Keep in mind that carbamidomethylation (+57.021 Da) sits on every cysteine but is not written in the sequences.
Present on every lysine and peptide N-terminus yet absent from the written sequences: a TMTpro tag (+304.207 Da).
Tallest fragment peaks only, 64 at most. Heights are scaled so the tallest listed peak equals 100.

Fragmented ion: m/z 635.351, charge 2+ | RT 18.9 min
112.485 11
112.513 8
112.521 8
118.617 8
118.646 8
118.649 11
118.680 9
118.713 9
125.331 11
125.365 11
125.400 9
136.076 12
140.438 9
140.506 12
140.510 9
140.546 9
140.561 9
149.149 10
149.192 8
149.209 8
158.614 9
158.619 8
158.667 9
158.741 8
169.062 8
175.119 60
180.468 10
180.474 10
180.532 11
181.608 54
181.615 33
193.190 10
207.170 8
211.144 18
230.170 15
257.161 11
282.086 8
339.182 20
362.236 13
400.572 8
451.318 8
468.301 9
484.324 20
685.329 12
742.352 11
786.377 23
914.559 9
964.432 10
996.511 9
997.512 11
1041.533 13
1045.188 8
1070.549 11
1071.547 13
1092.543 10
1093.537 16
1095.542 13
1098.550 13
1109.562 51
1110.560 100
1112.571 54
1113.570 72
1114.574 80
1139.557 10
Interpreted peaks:
175.119,y1
484.324,y4
362.236,b1
685.329,b3
786.377,b4
996.511,b6
257.161,y2-NH3
136.076,Imm-Y
997.512,b6 isotope
Sequence: GYCTPLVR, good, 90%
Mods: only the fixed ones
Elemental formula: C50[13C]7H93N13[15N]2O15S
Observed mass: 1268.687 Da

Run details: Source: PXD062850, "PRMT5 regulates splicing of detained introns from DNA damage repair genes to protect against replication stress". The sample derives from Homo sapiens. The study asks why Merkel cell carcinoma cells are sensitive to PRMT5 inhibition. Cells were treated with a PRMT5 inhibitor for 4, 8 or 12 days and profiled by multiplexed TMT proteomics, alongside CRISPR screening and transcriptome analysis of detained intron splicing. For digestion, trypsin was used. Acquisition details: instrument Orbitrap Eclipse, fragmentation HCD.